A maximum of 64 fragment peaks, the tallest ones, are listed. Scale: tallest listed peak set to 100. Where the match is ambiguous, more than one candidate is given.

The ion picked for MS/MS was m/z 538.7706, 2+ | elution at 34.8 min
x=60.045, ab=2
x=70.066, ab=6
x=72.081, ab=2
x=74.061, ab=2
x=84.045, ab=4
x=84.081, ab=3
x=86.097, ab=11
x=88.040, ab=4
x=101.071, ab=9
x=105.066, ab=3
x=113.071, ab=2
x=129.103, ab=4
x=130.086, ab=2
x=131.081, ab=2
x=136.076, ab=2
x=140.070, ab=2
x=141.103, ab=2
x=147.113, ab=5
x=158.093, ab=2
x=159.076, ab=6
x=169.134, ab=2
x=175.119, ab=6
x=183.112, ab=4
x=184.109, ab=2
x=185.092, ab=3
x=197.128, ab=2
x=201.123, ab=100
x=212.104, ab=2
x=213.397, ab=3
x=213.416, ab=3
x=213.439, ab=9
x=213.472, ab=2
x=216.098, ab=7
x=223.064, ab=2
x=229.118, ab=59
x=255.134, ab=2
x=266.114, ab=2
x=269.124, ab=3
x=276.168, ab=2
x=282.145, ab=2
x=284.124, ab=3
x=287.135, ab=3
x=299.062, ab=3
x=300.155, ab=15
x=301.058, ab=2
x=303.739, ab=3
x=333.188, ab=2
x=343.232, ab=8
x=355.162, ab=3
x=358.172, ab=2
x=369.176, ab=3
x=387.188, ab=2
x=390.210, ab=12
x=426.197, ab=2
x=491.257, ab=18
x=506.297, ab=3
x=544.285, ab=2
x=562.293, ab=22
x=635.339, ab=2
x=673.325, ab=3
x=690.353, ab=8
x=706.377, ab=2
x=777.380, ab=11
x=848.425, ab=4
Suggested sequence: DLASQATGGTR
Est. probability: 99%
Share of listed intensity explained: 76%; Cleavages seen: 9 of 10; Residues whose order the peaks leave open: D1-L2
Fragment assignments: 60.045 is immonium S; 74.061 is immonium T; 84.045 is immonium Q-NH3; 86.097 is immonium L/I; 88.040 is a1; 101.071 is immonium Q; 131.081 is int(AS-CO); 158.093 is y1-NH3; 159.076 is int(AS); 175.119 is y1; 201.123 is a2; 216.098 is int(SQ); 229.118 is b2; 269.124 is int(ASQ-H2O); 276.168 is y2; 282.145 is b3-H2O; 287.135 is int(ASQ); 300.155 is b3; 333.188 is y3; 358.172 is int(ASQA); 369.176 is b4-H2O; 387.188 is b4; 390.210 is y4; 491.257 is y5; 544.285 is y6-H2O; 562.293 is y6; 673.325 is y7-NH3; 690.353 is y7; 777.380 is y8; 848.425 is y9

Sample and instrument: Organism of origin: Fructobacillus tropaeoli. Sample details: strain: CRL 2034; material: cell-free extract; medium: MRSf; time: 24 h growth; extract: size-exclusion chromatography selenium peak fraction, trypsin digest. The proteins were cleaved with trypsin. Spectra from Q Exactive HF, fragmentation method HCD.